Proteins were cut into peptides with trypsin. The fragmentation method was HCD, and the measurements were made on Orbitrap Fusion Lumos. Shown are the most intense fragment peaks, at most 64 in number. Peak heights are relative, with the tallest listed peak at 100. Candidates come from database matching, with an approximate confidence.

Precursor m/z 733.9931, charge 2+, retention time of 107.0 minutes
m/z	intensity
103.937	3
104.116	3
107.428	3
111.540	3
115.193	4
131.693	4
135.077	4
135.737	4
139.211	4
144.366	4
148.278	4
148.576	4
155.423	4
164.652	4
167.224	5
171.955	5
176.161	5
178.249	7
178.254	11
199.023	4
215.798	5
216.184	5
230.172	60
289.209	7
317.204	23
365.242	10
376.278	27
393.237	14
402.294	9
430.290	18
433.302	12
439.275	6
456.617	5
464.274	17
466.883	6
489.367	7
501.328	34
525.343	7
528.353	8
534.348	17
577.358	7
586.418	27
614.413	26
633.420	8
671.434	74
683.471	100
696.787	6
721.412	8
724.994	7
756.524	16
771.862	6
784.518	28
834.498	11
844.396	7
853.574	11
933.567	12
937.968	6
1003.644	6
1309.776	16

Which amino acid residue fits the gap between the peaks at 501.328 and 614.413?
The gap amounts to 113.085; the matching residue is leucine or isoleucine (L/I) at residue mass 113.084.

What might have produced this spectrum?
(tmt)-SIALGIPPLK(tmt), 85%; (tmt)-SIALGLPPLK(tmt), 10%
Mass alone cannot separate the I and L versions.

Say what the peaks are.
m/z 230.172: cleaved tag
m/z 289.209: a1
m/z 317.204: b1
m/z 376.278: y1
m/z 402.294: a2
m/z 430.290: b2
m/z 489.367: y2
m/z 501.328: b3
m/z 586.418: y3
m/z 614.413: b4
m/z 671.434: b5
m/z 683.471: y4
m/z 724.994: precursor-H2O++
m/z 756.524: a6
m/z 784.518: b6
m/z 853.574: y6